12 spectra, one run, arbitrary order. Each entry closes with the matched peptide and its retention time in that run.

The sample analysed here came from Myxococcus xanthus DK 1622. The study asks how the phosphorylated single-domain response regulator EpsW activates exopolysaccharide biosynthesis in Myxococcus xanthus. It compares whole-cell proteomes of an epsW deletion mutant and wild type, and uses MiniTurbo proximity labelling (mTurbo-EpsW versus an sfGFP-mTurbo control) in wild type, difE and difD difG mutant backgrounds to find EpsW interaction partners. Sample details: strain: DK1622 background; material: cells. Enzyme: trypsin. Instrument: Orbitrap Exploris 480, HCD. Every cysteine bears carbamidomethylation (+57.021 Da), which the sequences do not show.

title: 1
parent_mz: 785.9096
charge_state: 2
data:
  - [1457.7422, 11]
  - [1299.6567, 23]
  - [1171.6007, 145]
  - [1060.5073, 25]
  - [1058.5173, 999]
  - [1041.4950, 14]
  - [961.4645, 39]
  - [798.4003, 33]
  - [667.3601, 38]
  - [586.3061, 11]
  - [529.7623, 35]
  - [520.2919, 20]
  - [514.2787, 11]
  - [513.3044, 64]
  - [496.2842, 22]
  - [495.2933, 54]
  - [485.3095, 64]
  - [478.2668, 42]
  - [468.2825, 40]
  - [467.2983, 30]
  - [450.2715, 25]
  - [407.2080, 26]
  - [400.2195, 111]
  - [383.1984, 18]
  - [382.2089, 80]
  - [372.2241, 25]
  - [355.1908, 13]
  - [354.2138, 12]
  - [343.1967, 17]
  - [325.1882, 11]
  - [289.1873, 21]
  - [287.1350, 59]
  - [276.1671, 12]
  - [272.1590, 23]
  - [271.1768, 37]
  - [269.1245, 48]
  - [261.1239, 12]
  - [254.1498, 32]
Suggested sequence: LGTQLPYMFIMTR, high, 99%
Peak annotations:
254.1498: b_3-H2O
261.1239: internal PY
269.1245: internal GTQ-H2O
272.1590: b_3
276.1671: y_2
287.1350: internal GTQ
325.1882: internal TQL-H2O
343.1967: internal TQL
372.2241: a_4
382.2089: b_4-H2O
400.2195: b_4
407.2080: y_3
485.3095: a_5
495.2933: b_5-H2O
513.3044: b_5
520.2919: y_4
529.7623: y_8++
586.3061: y_9++
667.3601: y_5
798.4003: y_6
961.4645: y_7
1041.4950: y_8-NH3
1058.5173: y_8
1171.6007: y_9
1299.6567: y_10
1457.7422: y_12
Eluted at 37.6 min

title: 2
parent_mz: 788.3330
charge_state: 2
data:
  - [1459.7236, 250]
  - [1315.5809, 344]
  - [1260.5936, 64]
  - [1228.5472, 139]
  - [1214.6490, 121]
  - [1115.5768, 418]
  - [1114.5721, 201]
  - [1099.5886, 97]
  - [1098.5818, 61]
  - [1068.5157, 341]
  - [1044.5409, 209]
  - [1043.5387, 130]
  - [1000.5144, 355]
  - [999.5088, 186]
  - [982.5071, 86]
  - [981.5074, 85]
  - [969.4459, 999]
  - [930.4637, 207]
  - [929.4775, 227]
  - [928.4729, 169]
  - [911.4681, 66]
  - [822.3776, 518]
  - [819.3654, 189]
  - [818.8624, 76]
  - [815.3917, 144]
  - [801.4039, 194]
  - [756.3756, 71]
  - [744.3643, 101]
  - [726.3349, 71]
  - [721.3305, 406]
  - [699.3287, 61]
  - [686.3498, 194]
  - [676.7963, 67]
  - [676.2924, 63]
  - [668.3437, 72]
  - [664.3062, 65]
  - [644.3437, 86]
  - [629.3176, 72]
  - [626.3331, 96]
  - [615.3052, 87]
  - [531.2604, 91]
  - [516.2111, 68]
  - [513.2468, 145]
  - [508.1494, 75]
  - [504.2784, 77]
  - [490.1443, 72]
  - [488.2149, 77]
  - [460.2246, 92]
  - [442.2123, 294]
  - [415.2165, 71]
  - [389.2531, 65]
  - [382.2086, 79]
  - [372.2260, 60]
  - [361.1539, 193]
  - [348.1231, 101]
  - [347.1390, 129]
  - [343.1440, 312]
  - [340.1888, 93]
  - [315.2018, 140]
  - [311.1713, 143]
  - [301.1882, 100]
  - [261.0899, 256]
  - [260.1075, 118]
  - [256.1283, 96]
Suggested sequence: MESCVFTGCDLTR, high, 99%
Peak annotations:
261.0899: b_2
347.1390: internal SCV
348.1231: b_3
372.2260: y_3-NH3
389.2531: y_3
490.1443: b_4-H2O
504.2784: y_4
508.1494: b_4
664.3062: y_5
721.3305: y_6
822.3776: y_7
969.4459: y_8
1068.5157: y_9
1228.5472: y_10
1315.5809: y_11
Eluted at 22.9 min

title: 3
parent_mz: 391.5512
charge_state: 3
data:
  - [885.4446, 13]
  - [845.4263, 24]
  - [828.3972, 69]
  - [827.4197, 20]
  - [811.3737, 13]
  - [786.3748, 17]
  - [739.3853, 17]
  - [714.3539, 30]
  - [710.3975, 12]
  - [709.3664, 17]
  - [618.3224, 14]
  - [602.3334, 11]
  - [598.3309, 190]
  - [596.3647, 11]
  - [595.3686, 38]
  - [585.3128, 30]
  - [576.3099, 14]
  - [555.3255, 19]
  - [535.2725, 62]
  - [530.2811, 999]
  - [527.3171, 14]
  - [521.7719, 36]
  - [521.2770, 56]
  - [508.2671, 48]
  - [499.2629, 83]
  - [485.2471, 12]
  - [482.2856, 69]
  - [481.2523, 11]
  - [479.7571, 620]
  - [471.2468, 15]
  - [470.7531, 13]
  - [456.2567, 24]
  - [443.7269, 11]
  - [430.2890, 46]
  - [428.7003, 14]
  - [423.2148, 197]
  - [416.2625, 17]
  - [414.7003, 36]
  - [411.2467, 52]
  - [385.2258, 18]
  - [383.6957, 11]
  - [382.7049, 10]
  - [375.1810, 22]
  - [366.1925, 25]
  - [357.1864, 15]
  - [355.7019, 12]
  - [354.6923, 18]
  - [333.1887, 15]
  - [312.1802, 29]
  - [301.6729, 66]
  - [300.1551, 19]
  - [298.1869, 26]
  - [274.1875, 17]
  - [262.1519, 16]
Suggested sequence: ITINEGDRVR, high, 99%
Peak annotations:
274.1875: y_2
301.6729: y_5++
357.1864: y_6-H2O++
366.1925: y_6++
414.7003: y_7-NH3++
423.2148: y_7++
430.2890: y_3
470.7531: y_8-H2O++
471.2468: y_8-NH3++
479.7571: y_8++
521.2770: y_9-H2O++
521.7719: y_9-NH3++
530.2811: y_9++
585.3128: y_5-NH3
602.3334: y_5
714.3539: y_6-NH3
827.4197: y_7-H2O
828.3972: y_7-NH3
845.4263: y_7
Eluted at 13.0 min

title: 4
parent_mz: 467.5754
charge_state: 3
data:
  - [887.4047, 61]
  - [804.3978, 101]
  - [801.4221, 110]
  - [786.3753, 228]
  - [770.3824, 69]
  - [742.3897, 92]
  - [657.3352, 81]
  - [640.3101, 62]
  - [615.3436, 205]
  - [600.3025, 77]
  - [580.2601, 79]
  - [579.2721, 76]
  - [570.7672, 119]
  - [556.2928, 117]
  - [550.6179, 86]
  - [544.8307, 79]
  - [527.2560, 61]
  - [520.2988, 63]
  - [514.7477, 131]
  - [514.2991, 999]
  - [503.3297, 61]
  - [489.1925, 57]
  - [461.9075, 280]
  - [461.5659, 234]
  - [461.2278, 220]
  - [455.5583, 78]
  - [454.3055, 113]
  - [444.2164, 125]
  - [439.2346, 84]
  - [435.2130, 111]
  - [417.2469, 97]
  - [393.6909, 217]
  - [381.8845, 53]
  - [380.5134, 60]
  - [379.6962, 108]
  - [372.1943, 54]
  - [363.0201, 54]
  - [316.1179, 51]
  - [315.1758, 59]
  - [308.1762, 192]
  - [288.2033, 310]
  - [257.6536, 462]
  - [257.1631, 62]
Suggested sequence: KRDEAGETPELR, high, 99%
Peak annotations:
257.6536: y_4++
288.2033: y_2
308.1762: y_5++
393.6909: b_7++
417.2469: y_3
435.2130: b_8-H2O++
444.2164: b_8++
461.5659: precursor-H2O+++
461.9075: precursor-NH3+++
514.2991: y_4
600.3025: b_5
615.3436: y_5
640.3101: b_6-NH3
657.3352: b_6
786.3753: b_7
801.4221: y_7
Eluted at 8.8 min

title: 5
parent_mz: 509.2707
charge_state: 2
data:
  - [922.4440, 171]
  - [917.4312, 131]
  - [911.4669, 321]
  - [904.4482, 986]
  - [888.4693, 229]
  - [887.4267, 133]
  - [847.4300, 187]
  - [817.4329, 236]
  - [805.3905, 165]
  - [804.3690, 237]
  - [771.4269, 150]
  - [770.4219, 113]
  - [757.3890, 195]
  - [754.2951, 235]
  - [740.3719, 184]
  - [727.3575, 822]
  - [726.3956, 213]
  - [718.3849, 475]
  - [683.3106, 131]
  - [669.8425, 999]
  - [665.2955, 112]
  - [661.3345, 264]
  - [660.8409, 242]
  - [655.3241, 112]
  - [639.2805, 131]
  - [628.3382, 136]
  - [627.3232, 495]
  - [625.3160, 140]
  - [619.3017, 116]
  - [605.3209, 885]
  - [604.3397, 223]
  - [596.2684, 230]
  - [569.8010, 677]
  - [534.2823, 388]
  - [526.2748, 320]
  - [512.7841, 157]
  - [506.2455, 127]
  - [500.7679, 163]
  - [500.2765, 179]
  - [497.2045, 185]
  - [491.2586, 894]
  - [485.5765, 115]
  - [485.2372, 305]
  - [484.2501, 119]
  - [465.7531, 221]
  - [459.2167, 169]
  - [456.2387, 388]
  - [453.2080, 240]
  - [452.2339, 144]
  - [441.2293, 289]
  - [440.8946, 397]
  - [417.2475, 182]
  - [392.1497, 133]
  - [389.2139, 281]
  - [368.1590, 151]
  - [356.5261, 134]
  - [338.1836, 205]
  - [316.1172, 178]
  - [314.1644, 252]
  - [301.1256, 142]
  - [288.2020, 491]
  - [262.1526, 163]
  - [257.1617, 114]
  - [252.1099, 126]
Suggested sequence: IGENITQSR, high, 99%
Peak annotations:
262.1526: y_2
491.2586: y_4
604.3397: y_5
628.3382: b_6
718.3849: y_6
847.4300: y_7
887.4267: y_8-NH3
904.4482: y_8
Eluted at 12.6 min

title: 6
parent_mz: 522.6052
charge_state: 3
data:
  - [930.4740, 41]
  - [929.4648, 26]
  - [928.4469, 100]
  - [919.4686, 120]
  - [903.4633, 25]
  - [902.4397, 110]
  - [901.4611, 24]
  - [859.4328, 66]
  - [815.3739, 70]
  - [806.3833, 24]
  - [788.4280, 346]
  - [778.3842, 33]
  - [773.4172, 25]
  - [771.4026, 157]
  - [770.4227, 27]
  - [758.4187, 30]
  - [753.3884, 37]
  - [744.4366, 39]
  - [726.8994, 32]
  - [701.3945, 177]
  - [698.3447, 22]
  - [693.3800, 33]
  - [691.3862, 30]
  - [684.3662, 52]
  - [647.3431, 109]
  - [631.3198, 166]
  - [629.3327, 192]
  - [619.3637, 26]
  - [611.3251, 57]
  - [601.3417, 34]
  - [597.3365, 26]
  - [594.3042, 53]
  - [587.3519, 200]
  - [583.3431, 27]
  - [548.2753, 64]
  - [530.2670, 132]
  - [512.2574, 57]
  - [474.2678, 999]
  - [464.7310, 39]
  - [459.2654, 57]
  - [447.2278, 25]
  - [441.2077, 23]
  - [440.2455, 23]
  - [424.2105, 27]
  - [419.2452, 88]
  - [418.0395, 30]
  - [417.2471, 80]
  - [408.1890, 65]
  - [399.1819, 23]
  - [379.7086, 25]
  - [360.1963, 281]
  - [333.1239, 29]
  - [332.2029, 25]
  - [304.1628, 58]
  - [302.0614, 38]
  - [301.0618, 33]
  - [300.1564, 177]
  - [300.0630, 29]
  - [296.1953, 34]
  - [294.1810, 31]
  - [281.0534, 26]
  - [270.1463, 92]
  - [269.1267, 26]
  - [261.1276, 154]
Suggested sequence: M(ox)LVSTVMSNIGLER, high, 99%
Peak annotations:
261.1276: b_2
294.1810: y_5++
296.1953: b_3-CH4SO
300.1564: internal GLE
304.1628: y_2
332.2029: a_3
333.1239: internal MSN
360.1963: b_3
417.2471: y_3
447.2278: b_4
474.2678: y_4
530.2670: b_5-H2O
548.2753: b_5
583.3431: b_6-CH4SO
587.3519: y_5
629.3327: b_6-H2O
647.3431: b_6
684.3662: y_6-NH3
701.3945: y_6
770.4227: y_7-H2O
771.4026: y_7-NH3
778.3842: b_7
788.4280: y_7
901.4611: y_8-H2O
902.4397: y_8-NH3
919.4686: y_8
Eluted at 30.0 min

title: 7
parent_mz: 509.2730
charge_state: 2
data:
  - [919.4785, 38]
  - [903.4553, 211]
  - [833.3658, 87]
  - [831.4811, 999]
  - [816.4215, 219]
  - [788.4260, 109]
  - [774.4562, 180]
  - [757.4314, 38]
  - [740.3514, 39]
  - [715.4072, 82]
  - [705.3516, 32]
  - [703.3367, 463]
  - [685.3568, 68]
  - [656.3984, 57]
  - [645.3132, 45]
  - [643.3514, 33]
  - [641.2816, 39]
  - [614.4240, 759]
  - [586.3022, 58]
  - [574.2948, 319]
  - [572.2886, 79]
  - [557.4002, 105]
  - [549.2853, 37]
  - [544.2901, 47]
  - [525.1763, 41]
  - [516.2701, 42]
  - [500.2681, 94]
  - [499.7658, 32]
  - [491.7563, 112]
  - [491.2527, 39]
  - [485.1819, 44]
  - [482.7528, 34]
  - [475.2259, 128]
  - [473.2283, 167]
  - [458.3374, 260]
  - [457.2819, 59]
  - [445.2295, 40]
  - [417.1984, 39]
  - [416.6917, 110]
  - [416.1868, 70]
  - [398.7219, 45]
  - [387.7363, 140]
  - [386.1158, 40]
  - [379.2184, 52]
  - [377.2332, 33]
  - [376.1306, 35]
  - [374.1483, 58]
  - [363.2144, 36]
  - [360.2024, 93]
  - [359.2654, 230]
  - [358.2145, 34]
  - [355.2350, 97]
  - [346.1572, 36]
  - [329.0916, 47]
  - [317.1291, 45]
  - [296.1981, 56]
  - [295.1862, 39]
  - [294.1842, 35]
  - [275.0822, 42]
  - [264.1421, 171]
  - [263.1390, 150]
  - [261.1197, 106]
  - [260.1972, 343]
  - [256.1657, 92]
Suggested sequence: GEGCGVVVLK, high, 99%
Peak annotations:
256.1657: internal GVV
260.1972: y_2
275.0822: internal GCG
317.1291: internal CGV
355.2350: internal GVVV
359.2654: y_3
374.1483: internal GCGV
379.2184: y_7-NH3++
386.1158: b_4-H2O
387.7363: y_7++
458.3374: y_4
500.2681: precursor-H2O++
557.4002: y_5
614.4240: y_6
641.2816: b_7-H2O
740.3514: b_8-H2O
757.4314: y_7-NH3
774.4562: y_7
831.4811: y_8
Eluted at 18.3 min

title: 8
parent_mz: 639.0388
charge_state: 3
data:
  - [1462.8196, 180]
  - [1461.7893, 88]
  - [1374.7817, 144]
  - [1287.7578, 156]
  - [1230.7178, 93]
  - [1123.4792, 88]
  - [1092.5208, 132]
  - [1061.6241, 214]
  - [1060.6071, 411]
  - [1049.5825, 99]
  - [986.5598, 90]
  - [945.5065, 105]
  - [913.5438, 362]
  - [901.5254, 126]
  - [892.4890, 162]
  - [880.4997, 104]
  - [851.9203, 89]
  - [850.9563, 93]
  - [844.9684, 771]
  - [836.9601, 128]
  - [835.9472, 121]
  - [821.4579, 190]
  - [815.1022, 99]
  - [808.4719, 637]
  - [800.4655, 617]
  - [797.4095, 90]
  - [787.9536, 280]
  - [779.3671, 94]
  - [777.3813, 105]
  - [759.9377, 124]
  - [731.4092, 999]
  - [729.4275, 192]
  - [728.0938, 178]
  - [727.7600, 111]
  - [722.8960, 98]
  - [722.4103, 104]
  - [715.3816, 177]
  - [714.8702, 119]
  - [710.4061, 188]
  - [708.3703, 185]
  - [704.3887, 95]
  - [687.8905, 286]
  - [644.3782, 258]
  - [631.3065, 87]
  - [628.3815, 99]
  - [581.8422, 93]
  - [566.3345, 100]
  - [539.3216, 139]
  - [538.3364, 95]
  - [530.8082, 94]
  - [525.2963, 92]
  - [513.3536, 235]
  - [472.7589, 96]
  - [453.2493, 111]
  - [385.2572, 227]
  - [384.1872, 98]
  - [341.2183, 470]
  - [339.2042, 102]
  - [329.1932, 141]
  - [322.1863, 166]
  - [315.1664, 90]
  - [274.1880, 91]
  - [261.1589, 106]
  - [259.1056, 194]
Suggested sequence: IINLSSGGLFIATDKPLR, high, 99%
Peak annotations:
261.1589: internal LF
315.1664: internal NLS
341.2183: b_3
385.2572: y_3
513.3536: y_4
530.8082: y_9++
628.3815: y_5
644.3782: y_12++
687.8905: y_13++
722.4103: y_14-H2O++
722.8960: y_14-NH3++
729.4275: y_6
731.4092: y_14++
787.9536: y_15++
800.4655: y_7
844.9684: y_16++
901.5254: y_17++
913.5438: y_8
1060.6071: y_9
1230.7178: y_11
1287.7578: y_12
1374.7817: y_13
1461.7893: y_14
Eluted at 31.5 min

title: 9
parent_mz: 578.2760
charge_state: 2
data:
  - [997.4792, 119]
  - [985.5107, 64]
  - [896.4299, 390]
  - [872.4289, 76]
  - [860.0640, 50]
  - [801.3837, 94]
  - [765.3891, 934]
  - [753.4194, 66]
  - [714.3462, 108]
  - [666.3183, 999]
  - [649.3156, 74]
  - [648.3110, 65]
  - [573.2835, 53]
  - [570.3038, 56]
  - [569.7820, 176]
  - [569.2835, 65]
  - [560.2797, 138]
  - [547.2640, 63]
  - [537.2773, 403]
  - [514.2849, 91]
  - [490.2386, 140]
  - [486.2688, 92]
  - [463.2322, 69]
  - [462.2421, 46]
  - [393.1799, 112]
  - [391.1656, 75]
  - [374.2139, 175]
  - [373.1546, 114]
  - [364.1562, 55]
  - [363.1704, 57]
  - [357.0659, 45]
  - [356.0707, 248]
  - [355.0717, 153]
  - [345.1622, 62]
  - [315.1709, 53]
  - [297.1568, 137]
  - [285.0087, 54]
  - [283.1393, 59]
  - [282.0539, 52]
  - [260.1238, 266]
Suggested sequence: TGTMVEYAQR, high, 99%
Peak annotations:
260.1238: b_3
363.1704: a_4
373.1546: b_4-H2O
374.2139: y_3
391.1656: b_4
490.2386: b_5
537.2773: y_4
648.3110: y_5-H2O
666.3183: y_5
765.3891: y_6
896.4299: y_7
997.4792: y_8
Eluted at 14.8 min

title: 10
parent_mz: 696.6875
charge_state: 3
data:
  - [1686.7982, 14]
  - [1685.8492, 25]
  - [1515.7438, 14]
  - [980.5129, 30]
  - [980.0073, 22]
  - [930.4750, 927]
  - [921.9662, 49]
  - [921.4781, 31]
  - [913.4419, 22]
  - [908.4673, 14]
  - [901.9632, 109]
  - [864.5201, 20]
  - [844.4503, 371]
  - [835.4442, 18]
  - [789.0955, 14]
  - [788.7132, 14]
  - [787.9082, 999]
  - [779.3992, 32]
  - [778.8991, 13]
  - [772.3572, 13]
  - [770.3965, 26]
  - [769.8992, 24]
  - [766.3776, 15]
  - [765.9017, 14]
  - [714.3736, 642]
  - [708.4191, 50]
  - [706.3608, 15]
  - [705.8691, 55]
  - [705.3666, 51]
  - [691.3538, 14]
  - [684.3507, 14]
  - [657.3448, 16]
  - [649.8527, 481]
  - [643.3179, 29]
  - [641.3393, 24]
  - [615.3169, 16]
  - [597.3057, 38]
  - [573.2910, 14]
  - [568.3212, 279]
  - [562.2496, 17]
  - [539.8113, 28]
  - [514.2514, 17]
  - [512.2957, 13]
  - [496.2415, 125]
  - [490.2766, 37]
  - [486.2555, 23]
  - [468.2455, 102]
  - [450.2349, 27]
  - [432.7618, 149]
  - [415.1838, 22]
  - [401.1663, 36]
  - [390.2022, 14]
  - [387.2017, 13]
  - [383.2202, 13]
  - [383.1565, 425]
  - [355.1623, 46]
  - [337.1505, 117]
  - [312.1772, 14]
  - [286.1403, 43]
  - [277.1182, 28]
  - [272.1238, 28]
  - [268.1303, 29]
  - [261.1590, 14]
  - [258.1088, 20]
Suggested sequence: EVGDLFEYGVDRPVTVHR, high, 99%
Peak annotations:
261.1590: internal LF
268.1303: b_3-H2O
272.1238: internal VGD
277.1182: internal FE
286.1403: b_3
312.1772: y_2
383.1565: b_4-H2O
390.2022: internal LFE
401.1663: b_4
432.7618: y_7++
486.2555: a_5
490.2766: y_8++
496.2415: b_5-H2O
512.2957: y_4
514.2514: b_5
539.8113: y_9++
568.3212: y_10++
641.3393: y_11-NH3++
649.8527: y_11++
705.3666: y_12-H2O++
705.8691: y_12-H2O++ M+1
708.4191: y_6
714.3736: y_12++
772.3572: b_7-H2O
778.8991: y_13-H2O++
779.3992: y_13-NH3++
787.9082: y_13++
835.4442: y_14-H2O++
844.4503: y_14++
864.5201: y_7
901.9632: y_15++
921.4781: y_16-H2O++
921.9662: y_16-NH3++
930.4750: y_16++
980.0073: y_17++
980.5129: y_17++ M+1
Eluted at 25.2 min

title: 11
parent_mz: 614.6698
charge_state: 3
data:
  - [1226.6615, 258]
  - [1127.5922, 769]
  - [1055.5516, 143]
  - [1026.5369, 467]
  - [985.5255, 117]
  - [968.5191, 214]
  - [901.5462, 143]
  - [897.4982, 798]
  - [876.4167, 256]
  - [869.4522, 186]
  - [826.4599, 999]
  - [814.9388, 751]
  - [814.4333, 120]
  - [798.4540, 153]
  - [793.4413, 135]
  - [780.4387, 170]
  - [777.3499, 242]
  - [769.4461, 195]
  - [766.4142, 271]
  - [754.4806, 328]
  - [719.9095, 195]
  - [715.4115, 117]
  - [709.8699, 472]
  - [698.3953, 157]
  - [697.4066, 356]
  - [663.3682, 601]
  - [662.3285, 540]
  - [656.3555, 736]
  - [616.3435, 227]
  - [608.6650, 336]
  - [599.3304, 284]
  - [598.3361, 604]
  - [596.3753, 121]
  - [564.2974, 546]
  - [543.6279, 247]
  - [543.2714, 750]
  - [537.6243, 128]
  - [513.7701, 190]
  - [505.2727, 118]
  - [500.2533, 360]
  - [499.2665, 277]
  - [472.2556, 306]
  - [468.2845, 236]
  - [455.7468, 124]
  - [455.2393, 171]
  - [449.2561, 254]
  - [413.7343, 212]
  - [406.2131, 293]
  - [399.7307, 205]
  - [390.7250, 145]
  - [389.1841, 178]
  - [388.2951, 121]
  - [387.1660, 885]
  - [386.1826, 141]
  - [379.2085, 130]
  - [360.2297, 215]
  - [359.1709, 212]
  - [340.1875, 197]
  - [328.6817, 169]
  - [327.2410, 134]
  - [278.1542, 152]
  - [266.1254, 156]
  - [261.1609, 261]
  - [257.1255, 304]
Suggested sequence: QQFIVVTEAGIIHQMK, high, 99%
Peak annotations:
257.1255: b_2
261.1609: internal FI
266.1254: internal HQ
278.1542: y_2
328.6817: y_5++
360.2297: internal FIV
379.2085: internal IHQ
386.1826: b_3-H2O
387.1660: b_3-NH3
389.1841: y_3-NH3
406.2131: y_3
413.7343: y_7++
449.2561: y_8++
499.2665: b_4-H2O
500.2533: b_4-NH3
513.7701: y_9++
543.2714: y_4
564.2974: y_10++
598.3361: b_5-H2O
608.6650: precursor-H2O+++
616.3435: b_5
656.3555: y_5
663.3682: y_12++
697.4066: b_6-H2O
698.3953: b_6-NH3
715.4115: b_6
719.9095: y_13++
769.4461: y_6
793.4413: y_14++
798.4540: b_7-H2O
826.4599: y_7
897.4982: y_8
1026.5369: y_9
1055.5516: b_10-H2O
1127.5922: y_10
1226.6615: y_11
Eluted at 29.4 min

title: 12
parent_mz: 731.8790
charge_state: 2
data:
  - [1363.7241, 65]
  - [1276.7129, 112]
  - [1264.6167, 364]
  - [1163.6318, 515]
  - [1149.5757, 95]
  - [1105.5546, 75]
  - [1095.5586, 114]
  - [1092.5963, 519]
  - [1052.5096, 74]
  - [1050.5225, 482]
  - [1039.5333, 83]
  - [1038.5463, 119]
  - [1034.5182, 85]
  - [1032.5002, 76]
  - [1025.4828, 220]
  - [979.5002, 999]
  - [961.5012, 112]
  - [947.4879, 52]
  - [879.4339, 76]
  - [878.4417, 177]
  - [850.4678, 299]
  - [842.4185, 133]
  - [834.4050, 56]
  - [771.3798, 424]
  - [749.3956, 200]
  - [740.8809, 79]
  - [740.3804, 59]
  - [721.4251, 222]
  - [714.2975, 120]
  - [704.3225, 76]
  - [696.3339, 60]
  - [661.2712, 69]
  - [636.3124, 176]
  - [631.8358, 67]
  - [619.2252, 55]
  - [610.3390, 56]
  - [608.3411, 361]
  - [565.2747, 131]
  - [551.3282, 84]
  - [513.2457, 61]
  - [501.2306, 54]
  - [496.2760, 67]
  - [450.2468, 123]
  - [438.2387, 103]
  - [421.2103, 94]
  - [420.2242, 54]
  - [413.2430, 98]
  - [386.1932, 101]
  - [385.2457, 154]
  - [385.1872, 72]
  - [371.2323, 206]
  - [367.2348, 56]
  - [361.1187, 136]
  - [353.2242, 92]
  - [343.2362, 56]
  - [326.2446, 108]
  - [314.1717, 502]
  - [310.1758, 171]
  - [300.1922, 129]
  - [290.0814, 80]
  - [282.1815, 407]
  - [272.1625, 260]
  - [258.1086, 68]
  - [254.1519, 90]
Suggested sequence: VVDVATELADQFR, high, 99%
Peak annotations:
254.1519: internal VAT-H2O
272.1625: internal VAT
314.1717: b_3
385.2457: a_4
413.2430: b_4
450.2468: y_3
565.2747: y_4
636.3124: y_5
749.3956: y_6
878.4417: y_7
1050.5225: y_9
1264.6167: y_11
Likely interfering peptide: VSIALEELGLQYK (2+, m/z 731.92): b_3 300.1922, y_2 310.1758, b_4 371.2323, y_3 438.2387, y_5 608.3411, y_6 721.4251, y_7 850.4678, y_9 1092.5963, y_10 1163.6318, y_11 1276.7129
Eluted at 32.0 min